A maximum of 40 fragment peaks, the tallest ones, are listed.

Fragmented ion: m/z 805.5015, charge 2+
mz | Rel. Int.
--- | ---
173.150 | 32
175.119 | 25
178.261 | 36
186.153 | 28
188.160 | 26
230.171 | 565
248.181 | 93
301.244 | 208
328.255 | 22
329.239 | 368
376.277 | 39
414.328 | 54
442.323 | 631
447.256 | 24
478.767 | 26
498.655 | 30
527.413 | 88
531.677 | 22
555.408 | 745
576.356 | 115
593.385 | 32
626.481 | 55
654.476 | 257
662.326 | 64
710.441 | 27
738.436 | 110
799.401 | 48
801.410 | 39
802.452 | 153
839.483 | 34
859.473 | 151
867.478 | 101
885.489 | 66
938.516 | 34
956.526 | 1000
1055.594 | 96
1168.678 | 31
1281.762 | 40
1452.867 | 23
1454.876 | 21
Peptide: [TMT6plex]-VLLVPGPEK[TMT6plex]EA
Confidence: confident
Also possible: none
Molecular formula: C69[13C]8H130N14[15N]2O20; Calculated mass: 1608.9856 Da; Mass error: +1.7 ppm; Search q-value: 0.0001
Labelled peaks: 230.171 cleaved tag; 301.244 a1; 329.239 b1; 414.328 a2; 442.323 b2; 478.767 y7^2+; 527.413 a3; 555.408 b3; 576.356 y3; 626.481 a4; 654.476 b4; 738.436 int PGPEK[TMT6plex]; 802.452 y5; 859.473 y6; 867.478 int PGPEK[TMT6plex]E; 938.516 y7-18; 956.526 y7; 1055.594 y8; 1168.678 y9; 1281.762 y10

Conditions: The sample derives from Cricetulus griseus. Sample details: tmt channels: CHO-K1-IgG cells, CHL-YN-IgG cells, lung tissue (triplicates); fraction: 24. The proteins underwent trypsin digestion. The measurements used Orbitrap Fusion Lumos as the mass spectrometer and HCD for fragmentation.